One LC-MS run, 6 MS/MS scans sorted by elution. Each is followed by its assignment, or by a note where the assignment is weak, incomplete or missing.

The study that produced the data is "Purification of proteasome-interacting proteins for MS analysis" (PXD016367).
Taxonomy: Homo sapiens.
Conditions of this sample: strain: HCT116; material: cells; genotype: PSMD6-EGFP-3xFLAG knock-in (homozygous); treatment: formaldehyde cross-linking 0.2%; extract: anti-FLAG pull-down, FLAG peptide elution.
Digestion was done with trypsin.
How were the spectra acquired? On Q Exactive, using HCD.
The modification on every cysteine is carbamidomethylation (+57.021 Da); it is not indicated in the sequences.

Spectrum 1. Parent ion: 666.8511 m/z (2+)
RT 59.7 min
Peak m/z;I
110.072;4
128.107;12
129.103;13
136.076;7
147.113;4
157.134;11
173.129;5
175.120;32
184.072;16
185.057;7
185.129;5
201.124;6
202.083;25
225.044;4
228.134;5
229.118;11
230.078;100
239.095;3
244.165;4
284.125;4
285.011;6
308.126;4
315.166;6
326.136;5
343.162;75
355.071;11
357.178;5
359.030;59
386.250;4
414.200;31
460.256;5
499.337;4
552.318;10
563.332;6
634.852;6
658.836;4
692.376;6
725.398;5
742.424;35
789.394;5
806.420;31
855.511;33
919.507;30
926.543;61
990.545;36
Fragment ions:
175.120	y1
563.332	y4
692.376	y5
806.420	y6
919.507	y7
460.256	y7^2
990.545	y8
552.318	y9^2
230.078	b2
343.162	b3
414.200	b4
386.250	y3-CH4SO
499.337	y4-CH4SO
742.424	y6-CH4SO
789.394	y6-NH3
855.511	y7-CH4SO
926.543	y8-CH4SO
326.136	b3-NH3
202.083	a2
315.166	a3
634.852	parent-CH4SO^2
157.134	int. IA-CO
185.129	int. IA
201.124	int. DI-CO
228.134	int. IN
229.118	int. DI
357.178	int. INE
Candidate sequences:
* NDIAINELM(+15.99)KR 99%

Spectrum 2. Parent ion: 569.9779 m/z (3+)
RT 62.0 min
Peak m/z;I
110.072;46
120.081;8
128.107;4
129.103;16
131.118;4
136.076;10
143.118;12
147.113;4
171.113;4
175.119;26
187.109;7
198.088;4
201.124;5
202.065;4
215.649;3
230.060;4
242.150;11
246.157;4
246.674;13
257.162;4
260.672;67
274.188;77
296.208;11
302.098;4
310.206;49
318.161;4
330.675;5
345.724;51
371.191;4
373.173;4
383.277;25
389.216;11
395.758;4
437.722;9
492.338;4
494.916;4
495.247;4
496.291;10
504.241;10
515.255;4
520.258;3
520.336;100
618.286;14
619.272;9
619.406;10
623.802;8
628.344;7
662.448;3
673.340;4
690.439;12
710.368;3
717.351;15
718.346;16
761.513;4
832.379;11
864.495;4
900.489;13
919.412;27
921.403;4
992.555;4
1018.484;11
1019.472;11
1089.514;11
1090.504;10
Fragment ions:
175.119	y1
274.188	y2
389.216	y3
504.241	y4
618.286	y5
717.351	y6
832.379	y7
919.412	y8
1018.484	y9
1089.514	y10
383.277	b3
520.336	b4
260.672	b4^2
619.406	b5
310.206	b5^2
690.439	b6
345.724	b6^2
496.291	b9^2
257.162	y2-NH3
492.338	a4
662.448	a6
143.118	int. VA-CO
171.113	int. VA
187.109	int. VS
373.173	int. AVSD
110.072	imm. H
Candidate sequences:
* RLLHVAVSDVNDDVR 99%

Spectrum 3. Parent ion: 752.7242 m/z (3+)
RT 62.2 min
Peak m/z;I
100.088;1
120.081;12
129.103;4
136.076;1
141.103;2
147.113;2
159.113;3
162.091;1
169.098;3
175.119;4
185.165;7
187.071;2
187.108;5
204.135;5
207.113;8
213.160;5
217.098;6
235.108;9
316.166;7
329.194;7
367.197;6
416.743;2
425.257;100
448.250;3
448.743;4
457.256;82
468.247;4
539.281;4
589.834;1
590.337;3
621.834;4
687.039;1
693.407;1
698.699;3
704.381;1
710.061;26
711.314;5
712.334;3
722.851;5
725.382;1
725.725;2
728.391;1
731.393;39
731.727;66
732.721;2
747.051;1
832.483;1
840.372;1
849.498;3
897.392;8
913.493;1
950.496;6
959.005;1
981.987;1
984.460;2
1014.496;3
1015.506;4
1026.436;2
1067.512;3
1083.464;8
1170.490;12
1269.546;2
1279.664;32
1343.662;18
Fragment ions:
175.119	y1
329.194	y3
457.256	y8^2
621.834	y11^2
213.160	b2
1014.496	b9
1343.662	b12
728.391	y6-NH3
425.257	y8-CH4SO^2
448.743	y8-NH3^2
589.834	y11-CH4SO^2
1279.664	b12-CH4SO
185.165	a2
731.393	parent-CH4SO^3
747.051	parent-NH3^3
731.727	parent-CH4SO^3+i
Candidate sequences:
* VLM(+15.99)ATNRPDTLDPALM(+15.99)RPGR 90%
Looks chimeric with: FSVSGEGEGDATYGK, charge 2, m/z 752.33; its peaks: y1 147.113, y2 204.135, b2 235.108, y3 367.197, y4 468.247, y5 539.281, y8 840.372, y9 897.392, y10 1026.436, y11 1083.464, y12 1170.490

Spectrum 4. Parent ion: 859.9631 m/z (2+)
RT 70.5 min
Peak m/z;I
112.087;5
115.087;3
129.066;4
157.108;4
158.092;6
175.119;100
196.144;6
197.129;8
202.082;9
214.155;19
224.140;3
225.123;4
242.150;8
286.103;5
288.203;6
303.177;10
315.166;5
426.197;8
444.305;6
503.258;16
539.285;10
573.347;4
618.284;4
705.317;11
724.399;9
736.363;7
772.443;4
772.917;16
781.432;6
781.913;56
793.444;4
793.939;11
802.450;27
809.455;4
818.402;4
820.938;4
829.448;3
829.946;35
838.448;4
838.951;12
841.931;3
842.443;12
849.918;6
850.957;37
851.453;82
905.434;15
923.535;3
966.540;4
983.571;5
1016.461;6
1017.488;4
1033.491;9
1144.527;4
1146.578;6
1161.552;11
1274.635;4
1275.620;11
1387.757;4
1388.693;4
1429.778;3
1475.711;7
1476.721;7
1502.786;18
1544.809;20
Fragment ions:
175.119	y1
444.305	y3
573.347	y4
983.571	y8
802.450	y13^2
736.363	b6
1146.578	b10
1275.620	b11
1544.809	b13
157.108	y1-H2O
158.092	y1-NH3
966.540	y8-NH3
793.444	y13-H2O^2
793.939	y13-NH3^2
286.103	b3-H2O
850.957	parent-H2O^2
851.453	parent-NH3^2
112.087	imm. R-NH3
Candidate sequences:
* DTSLYRPALEELRR 90%
Looks chimeric with: QISNLQQSISDAEQR, charge 2, m/z 858.93; its peaks: b2 242.150, y2 303.177, y4 503.258, y5 618.284, y6 705.317, y7 818.402, y8 905.434, y9 1033.491, y10 1161.552, y11 1274.635, y13 1475.711

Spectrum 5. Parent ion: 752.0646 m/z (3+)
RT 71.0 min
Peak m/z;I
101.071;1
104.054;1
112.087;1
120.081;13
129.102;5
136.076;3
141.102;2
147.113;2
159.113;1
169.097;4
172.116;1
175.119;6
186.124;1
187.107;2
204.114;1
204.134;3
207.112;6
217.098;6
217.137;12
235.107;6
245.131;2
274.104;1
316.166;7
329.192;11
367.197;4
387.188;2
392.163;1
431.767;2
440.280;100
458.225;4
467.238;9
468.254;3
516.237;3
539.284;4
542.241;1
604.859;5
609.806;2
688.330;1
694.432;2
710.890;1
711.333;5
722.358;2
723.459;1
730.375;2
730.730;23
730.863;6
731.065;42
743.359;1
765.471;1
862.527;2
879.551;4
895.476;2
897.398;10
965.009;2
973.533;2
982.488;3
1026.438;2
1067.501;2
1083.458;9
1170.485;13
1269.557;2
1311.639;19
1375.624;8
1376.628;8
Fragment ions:
175.119	y1
329.192	y3
879.551	y8
440.280	y8^2
604.859	y11^2
710.890	y13^2
245.131	b2
392.163	b3
1375.624	b12
694.432	y6-NH3
765.471	y7-NH3
862.527	y8-NH3
431.767	y8-NH3^2
1311.639	b12-CH4SO
217.137	a2
730.730	parent-CH4SO^3
542.241	int. PDTLD
104.054	imm. M
112.087	imm. R-NH3
731.065	parent-CH4SO^3+i
1376.628	b12+i
Candidate sequences:
* MIM(+15.99)ATNRPDTLDPALLRPGR 80%
* M(+15.99)IMATNRPDTLDPALLRPGR 10%
Looks chimeric with: FSVSGEGEGDATYGK, charge 2, m/z 752.33; its peaks: y1 147.113, y2 204.134, b2 235.107, y3 367.197, y5 539.284, y7 711.333, y9 897.398, y10 1026.438, y11 1083.458, y12 1170.485, y13 1269.557

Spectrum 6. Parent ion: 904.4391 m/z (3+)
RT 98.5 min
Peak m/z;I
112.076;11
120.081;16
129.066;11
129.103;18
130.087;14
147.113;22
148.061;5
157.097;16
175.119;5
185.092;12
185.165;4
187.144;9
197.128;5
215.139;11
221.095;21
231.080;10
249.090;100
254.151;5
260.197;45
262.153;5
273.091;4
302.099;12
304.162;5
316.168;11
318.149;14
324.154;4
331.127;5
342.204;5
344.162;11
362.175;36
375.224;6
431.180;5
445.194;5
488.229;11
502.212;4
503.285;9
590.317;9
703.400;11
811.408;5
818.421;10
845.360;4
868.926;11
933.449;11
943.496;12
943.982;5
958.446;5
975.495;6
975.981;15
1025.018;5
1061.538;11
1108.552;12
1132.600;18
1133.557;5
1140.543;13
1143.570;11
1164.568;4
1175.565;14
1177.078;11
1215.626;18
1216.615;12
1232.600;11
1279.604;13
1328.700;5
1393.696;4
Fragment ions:
147.113	y1
260.197	y2
375.224	y3
503.285	y5
590.317	y6
703.400	y7
818.421	y8
933.449	y9
1061.538	y10
1132.600	y11
1279.604	y12
975.495	y18^2
1025.018	y19^2
1175.565	y22^2
249.090	b2
362.175	b3
129.103	y1-H2O
130.087	y1-NH3
1215.626	y12-CH4SO
1328.700	y13-CH4SO
943.496	y18-CH4SO^2
1143.570	y22-CH4SO^2
185.092	b2-CH4SO
231.080	b2-H2O
344.162	b3-H2O
845.360	b8-H2O
958.446	b9-H2O
221.095	a2
129.066	int. GA
187.144	int. TL-CO
197.128	int. TL-H2O
215.139	int. TL
302.099	int. ADD
331.127	int. SGAD
342.204	int. DLI
431.180	int. DDVT
445.194	int. TLDD
Candidate sequences:
* M(+15.99)TLADDVTLDDLIM(+15.99)AKDDLSGADIK 99%